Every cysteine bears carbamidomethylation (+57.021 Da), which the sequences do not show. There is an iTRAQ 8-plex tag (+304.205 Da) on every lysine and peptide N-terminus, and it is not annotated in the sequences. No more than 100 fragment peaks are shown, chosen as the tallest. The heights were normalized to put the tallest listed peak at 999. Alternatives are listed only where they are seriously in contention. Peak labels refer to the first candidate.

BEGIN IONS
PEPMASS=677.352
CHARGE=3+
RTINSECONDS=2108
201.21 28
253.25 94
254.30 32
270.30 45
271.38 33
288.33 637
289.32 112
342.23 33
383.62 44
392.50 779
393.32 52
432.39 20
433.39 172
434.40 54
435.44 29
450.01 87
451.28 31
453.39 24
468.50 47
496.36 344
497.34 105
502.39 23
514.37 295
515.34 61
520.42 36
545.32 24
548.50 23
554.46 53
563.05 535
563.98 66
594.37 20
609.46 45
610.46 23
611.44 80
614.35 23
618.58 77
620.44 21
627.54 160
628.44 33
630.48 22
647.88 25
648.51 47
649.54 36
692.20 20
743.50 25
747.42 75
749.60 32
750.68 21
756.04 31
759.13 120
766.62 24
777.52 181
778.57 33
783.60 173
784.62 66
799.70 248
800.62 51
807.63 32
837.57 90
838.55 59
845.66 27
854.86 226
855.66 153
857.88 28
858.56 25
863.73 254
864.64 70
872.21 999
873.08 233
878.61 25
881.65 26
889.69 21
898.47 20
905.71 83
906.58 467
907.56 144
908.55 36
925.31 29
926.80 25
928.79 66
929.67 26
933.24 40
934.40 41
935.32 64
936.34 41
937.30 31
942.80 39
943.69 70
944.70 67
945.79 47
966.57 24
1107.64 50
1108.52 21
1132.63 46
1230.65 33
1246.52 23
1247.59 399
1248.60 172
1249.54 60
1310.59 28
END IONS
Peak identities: 288.33 y2, 514.37 y4, 783.60 y6, 392.50 y6^2+, 898.47 y7, 450.01 y7^2+, 563.05 y9^2+, 627.54 y10^2+, 756.04 y12^2+, 799.70 y13^2+, 433.39 b1, 520.42 b2, 648.51 b3, 777.52 b4, 906.58 b5, 1132.63 b7, 1247.59 b8, 759.13 b10^2+, 807.63 b11^2+, 872.21 b12^2+, 270.30 y2-18, 496.36 y4-18, 630.48 b3-18, 620.44 a3, 434.40 b1 iso1, 515.34 y4 iso1, 778.57 b4 iso1, 784.62 y6 iso1, 907.56 b5 iso1, 1248.60 b8 iso1
Peptide: QSQEEPEDLRPEIR
Match probability: 99%
Mods: only the fixed ones | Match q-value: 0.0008 | Precursor neutral mass: 2029.034 Da

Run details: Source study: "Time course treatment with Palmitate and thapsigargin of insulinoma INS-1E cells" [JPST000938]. Source organism: Rattus rattus. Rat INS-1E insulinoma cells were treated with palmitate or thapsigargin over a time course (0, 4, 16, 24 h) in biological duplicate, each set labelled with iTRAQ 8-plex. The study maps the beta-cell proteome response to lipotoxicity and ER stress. Proteins digested, iTRAQ 8-plex labelled, pooled, fractionated by liquid chromatography (fractions each run separately), analysed by LC-MS/MS on LTQ Orbitrap Velos. Recorded for this sample: material: INS-1E insulinoma cells; strain: INS-1E. The enzyme used for digestion was trypsin. Mass spectrometer: LTQ Orbitrap Velos. Fragmentation method: CID. Low-resolution MS/MS; allow 0.5 m/z on fragment masses.